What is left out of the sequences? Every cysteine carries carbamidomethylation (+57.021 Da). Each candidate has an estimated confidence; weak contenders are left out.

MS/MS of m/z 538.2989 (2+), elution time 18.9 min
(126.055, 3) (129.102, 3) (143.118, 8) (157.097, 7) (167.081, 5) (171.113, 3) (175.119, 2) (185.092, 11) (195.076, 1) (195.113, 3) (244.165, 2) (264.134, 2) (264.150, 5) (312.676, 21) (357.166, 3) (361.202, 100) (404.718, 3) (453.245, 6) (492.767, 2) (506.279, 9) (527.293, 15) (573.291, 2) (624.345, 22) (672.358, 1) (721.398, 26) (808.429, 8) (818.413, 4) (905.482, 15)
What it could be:
* AVPSPPPASPR [99%]
Mods: none; Formula: C48H78N14O14; Backbone bonds with an ion: 6 of 10; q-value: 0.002; Measured neutral mass: 1074.583 Da; Order not shown by the fragments: A1-V2, P7-P10
Peak identities: {"a2+": 143.118, "int. PS-CO": 157.097, "int. PS-H2O": 167.081, "b2+": 171.113, "y1+": 175.119, "int. PS": 185.092, "int. PP": 195.113, "y5++": 264.150, "y6++": 312.676, "y7++": 361.202, "y8++": 404.718, "y9++": 453.245, "y5+": 527.293, "y6+": 624.345, "y7+": 721.398, "y8+": 808.429, "y9+": 905.482}

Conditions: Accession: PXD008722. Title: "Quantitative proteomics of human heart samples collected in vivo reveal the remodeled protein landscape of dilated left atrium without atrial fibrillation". Organism of origin: Homo sapiens. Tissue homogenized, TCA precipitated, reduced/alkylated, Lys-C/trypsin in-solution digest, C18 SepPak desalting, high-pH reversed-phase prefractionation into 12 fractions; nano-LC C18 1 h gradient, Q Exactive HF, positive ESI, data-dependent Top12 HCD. Conditions of this sample: material: right atrium biopsy; clinical group: mitral valve regurgitation; fraction: 1. Proteins were cut into peptides with trypsin. Fragmentation by HCD.